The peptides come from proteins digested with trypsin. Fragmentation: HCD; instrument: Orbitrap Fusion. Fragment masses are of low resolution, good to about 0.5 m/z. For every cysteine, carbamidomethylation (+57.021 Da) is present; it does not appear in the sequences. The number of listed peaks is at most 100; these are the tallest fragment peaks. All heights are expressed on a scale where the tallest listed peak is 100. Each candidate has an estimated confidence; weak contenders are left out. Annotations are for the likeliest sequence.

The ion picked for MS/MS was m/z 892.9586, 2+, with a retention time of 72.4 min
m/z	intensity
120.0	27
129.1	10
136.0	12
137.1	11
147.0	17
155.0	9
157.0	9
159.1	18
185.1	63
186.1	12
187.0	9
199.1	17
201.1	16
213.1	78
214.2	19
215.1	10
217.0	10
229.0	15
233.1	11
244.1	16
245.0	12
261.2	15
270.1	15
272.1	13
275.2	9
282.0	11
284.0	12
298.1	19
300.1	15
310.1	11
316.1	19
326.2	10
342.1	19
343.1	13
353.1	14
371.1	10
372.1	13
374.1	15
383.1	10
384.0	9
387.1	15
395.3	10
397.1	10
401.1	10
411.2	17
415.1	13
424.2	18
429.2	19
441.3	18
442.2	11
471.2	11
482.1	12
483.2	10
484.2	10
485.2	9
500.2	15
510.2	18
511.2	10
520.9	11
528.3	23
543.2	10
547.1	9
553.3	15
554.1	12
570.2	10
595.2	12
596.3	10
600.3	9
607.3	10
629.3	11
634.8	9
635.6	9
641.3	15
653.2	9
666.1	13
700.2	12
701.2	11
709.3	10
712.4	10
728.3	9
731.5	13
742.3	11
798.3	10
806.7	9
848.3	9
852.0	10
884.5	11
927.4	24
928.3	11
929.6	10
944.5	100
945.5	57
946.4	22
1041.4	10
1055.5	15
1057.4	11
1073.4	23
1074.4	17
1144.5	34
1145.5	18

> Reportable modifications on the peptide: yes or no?
No.

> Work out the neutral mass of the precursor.
Neutral mass: 1783.903 Da; formula: (m/z − 1.00728) × 2.

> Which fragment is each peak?
147.0 -> y1, 310.1 -> y2, 424.2 -> y3, 553.3 -> y4, 700.2 -> y5, 944.5 -> y7, 1073.4 -> y8, 1144.5 -> y9, 629.3 -> y10^2, 213.1 -> b2, 326.2 -> b3, 441.3 -> b4, 528.3 -> b5, 641.3 -> b6, 712.4 -> b7, 129.1 -> y1-18, 927.4 -> y7-17, 1055.5 -> y8-18, 510.2 -> b5-18, 185.1 -> a2, 120.0 -> imm. F, 136.0 -> imm. Y, 928.3 -> y7-17 13C, 945.5 -> y7 13C, 1074.4 -> y8 13C, 1145.5 -> y9 13C

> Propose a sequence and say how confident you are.
VLLDSLAEPFFENYK - 0.99

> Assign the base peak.
What appears at m/z 944.5 is y7, namely the last 7 residues (PFFENYK), charge 1+.

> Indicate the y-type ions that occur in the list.
y1, y2, y3, y4, y5, y7, y8, y9 and y10.